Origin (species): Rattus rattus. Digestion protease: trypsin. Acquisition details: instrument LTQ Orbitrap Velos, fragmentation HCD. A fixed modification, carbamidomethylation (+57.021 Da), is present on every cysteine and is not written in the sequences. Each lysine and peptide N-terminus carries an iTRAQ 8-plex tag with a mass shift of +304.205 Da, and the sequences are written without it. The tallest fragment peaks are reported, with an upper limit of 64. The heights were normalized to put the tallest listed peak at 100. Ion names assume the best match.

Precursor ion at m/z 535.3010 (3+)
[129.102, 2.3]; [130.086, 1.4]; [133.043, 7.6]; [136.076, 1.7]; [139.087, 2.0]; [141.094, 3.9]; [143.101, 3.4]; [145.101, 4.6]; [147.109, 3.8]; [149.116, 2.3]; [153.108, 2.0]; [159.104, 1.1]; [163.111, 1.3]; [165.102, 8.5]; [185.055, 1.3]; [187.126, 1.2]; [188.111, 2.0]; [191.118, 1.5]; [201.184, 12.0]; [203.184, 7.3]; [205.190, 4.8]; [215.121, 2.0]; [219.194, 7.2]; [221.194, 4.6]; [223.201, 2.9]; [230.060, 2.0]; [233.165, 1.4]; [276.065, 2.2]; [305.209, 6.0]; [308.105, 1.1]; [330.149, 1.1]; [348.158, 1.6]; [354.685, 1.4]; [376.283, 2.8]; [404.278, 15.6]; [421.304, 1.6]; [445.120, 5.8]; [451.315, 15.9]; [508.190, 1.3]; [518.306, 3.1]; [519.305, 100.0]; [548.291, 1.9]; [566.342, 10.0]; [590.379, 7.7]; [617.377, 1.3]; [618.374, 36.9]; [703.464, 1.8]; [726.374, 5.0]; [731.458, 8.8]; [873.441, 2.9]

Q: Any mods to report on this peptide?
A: No, none to report.

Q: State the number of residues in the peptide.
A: Number of residues: 8.

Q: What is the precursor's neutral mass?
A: The m/z less the proton mass (1.00728), all multiplied by 3, is 1602.881 Da.

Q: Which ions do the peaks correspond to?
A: Imm-C(cam) at 133.04, int(CD) at 276.07, intact tag at 305.21, int(FC) at 308.11, y3-H2O++ at 354.69, a1 at 376.28, b1 at 404.28, y1 at 451.32, b2 at 519.31, y2 at 566.34, a3 at 590.38, b3 at 618.37, a4 at 703.46, y3 at 726.37, b4 at 731.46, y4 at 873.44

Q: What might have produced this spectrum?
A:
1. VDVIFCDK (prob. 99%)